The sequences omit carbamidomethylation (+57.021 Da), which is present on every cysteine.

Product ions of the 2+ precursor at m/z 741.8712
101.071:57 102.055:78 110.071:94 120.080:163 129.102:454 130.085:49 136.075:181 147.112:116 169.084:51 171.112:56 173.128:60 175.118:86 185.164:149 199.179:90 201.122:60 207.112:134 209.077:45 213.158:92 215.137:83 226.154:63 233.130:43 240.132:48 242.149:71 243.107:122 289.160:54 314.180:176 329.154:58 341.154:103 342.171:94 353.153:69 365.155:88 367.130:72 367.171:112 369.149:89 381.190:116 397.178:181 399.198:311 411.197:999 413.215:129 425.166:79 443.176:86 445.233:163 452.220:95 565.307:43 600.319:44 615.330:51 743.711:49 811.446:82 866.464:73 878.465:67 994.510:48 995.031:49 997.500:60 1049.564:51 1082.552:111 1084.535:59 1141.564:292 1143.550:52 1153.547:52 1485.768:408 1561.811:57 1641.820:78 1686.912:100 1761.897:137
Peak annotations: 175.12 (y1 +R); 289.16 (y3 +GG); 452.22 (y4 +Y); 565.31 (y5 +I); 866.46 (y7 +TK(lac)); 997.50 (y8 +M); 1084.54 (y9 +S); 1141.56 (y10 +G); 243.11 (b4); 342.17 (b5 +V); 399.20 (b6 +G); 381.19 (b6-H2O); 314.18 (a5); 136.08 (imm Y)
Plausible peptides:
- GGAGVGSMTK(lac)IYGGR	75%
- none of these	25%
Measured neutral mass: 1481.728 Da

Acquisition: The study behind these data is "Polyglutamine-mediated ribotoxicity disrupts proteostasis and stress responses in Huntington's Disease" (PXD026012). Organisms in this study: Homo sapiens and Mus musculus. The protein sample was treated with trypsin for digestion. These are deconvoluted peaks, so an ion of higher charge, the precursor included, can appear at its 1+ m/z.